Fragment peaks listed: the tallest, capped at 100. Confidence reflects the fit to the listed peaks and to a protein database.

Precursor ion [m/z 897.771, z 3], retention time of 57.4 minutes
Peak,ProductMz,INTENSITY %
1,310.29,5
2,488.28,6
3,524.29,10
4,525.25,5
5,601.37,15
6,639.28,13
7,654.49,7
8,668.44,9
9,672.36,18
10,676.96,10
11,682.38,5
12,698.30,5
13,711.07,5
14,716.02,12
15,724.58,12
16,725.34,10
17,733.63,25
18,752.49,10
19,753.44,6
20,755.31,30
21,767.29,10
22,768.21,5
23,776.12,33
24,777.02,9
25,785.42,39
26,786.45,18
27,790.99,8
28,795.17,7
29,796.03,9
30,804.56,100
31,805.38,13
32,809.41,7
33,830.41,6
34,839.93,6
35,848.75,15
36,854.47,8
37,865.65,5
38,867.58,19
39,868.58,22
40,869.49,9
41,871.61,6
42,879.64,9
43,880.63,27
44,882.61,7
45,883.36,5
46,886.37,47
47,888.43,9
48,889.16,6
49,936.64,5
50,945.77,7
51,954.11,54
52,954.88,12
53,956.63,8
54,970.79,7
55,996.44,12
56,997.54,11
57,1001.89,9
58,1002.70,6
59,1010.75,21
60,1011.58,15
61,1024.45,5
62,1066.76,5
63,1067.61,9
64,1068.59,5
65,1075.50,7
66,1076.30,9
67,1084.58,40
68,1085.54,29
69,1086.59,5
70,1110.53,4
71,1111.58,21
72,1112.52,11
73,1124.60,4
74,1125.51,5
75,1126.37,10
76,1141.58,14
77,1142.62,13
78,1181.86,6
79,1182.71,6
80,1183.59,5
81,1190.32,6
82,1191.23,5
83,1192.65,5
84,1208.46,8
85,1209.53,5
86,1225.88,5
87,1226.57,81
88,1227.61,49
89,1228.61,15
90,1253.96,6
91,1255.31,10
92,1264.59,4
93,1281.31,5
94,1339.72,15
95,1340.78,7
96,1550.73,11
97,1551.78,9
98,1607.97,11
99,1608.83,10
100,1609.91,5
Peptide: ALKETEINGQGPNIDDEDIDTLYK [99%]
Monoisotopic mass: 2690.2923 Da
Matched intensity: 56%
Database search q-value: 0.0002
Species: Clostridioides difficile
Order taken from the database: A1-E4, T5-E6, N8-G9, P12-N13, T21-L22, Y23-K24
Peak identities: 310.29 y(2), 524.29 y(4), 639.28 y(5), 672.36 b(6), 676.96 b(13) 2+, 724.58 b(14)-H2O 2+, 733.63 b(14) 2+, 752.49 y(6), 753.44 y(6) isotope, 776.12 y(13) 2+, 785.42 b(7), 786.45 b(7) isotope, 790.99 b(15) 2+, 804.56 y(14) 2+, 848.75 b(16) 2+, 867.58 y(7), 868.58 y(15) 2+, 954.11 y(17) 2+, 956.63 b(9), 996.44 y(8), 1010.75 y(18) 2+, 1067.61 b(10)-NH3, 1068.59 b(10)-NH3 isotope, 1084.58 b(10) or b(20) 2+, 1111.58 y(9), 1112.52 y(9) isotope, 1124.60 b(11)-NH3, 1125.51 y(20) 2+, 1141.58 b(11), 1208.46 y(10)-H2O, 1226.57 y(10), 1227.61 y(10) isotope, 1339.72 y(11), 1340.78 y(11) isotope, 1550.73 y(13), 1551.78 y(13) isotope

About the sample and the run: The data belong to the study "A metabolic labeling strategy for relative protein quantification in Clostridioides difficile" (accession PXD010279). Origin (species): Clostridioides difficile 630. Protease used: trypsin. Fragmentation by CID; spectra measured on LTQ Orbitrap Velos. MS2 resolution: low (0.5 m/z tolerance).